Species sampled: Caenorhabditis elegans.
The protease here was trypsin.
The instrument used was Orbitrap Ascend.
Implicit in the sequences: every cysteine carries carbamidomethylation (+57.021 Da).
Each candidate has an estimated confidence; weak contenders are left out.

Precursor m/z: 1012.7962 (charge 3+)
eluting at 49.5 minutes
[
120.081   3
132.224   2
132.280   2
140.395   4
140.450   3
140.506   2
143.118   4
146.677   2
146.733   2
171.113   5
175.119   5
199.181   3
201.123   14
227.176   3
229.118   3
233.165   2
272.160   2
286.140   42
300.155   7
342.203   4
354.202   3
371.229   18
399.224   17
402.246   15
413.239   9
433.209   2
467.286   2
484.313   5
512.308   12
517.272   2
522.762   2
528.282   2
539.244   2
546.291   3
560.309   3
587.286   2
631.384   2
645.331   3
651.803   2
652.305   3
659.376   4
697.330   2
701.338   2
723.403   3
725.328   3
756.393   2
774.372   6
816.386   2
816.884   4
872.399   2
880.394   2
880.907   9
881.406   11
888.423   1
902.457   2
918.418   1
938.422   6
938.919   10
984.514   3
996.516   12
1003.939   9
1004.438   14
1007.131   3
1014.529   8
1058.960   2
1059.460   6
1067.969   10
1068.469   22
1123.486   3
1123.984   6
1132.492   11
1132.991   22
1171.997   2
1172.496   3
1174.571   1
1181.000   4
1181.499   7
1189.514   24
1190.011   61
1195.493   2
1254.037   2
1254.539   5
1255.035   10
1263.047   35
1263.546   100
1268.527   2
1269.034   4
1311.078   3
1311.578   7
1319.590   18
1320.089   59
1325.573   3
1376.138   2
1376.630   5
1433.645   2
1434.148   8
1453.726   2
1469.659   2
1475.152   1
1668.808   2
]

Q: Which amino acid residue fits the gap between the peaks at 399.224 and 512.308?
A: The gap is 113.084, which matches leucine or isoleucine (L/I), residue mass 113.084.

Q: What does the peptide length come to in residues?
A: A total of 25 residues.

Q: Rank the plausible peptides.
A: VADILFNEQMDETEVEERNEQDVQR
ID confidence: 0.99

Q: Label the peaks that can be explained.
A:
m/z 175.119: y1
m/z 402.246: y3
m/z 517.272: y4
m/z 645.331: y5
m/z 774.372: y6
m/z 888.423: y7
m/z 522.762: y8(2+)
m/z 587.286: y9(2+)
m/z 651.803: y10(2+)
m/z 701.338: y11(2+)
m/z 816.386: y13(2+)
m/z 880.907: y14(2+)
m/z 938.422: y15(2+)
m/z 1003.939: y16(2+)
m/z 1067.969: y17(2+)
m/z 1132.492: y18(2+)
m/z 1189.514: y19(2+)
m/z 1263.047: y20(2+)
m/z 1319.590: y21(2+)
m/z 1376.138: y22(2+)
m/z 1433.645: y23(2+)
m/z 171.113: b2
m/z 286.140: b3
m/z 399.224: b4
m/z 512.308: b5
m/z 659.376: b6
m/z 902.457: b8
m/z 872.399: y14-NH3(2+)
m/z 1058.960: y17-H2O(2+)
m/z 1059.460: y17-NH3(2+)
m/z 1123.984: y18-NH3(2+)
m/z 1181.000: y19-NH3(2+)
m/z 1254.037: y20-H2O(2+)
m/z 1254.539: y20-NH3(2+)
m/z 1311.078: y21-NH3(2+)
m/z 756.393: b7-NH3
m/z 143.118: a2
m/z 371.229: a4
m/z 484.313: a5
m/z 631.384: a6
m/z 1007.131: precursor-NH3(3+)
m/z 300.155: int(ADI)
m/z 342.203: int(DIL)
m/z 413.239: int(ADIL)
m/z 120.081: imm. F
m/z 652.305: y10(2+) iso1
m/z 881.406: y14(2+) iso1
m/z 938.919: y15(2+) iso1
m/z 1004.438: y16(2+) iso1
m/z 1068.469: y17(2+) iso1
m/z 1132.991: y18(2+) iso1
m/z 1181.499: y19-NH3(2+) iso1
m/z 1190.011: y19(2+) iso1
m/z 1255.035: y20-NH3(2+) iso1
m/z 1263.546: y20(2+) iso1
m/z 1311.578: y21-NH3(2+) iso1

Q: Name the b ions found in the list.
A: b2, b3, b4, b5, b6 and b8.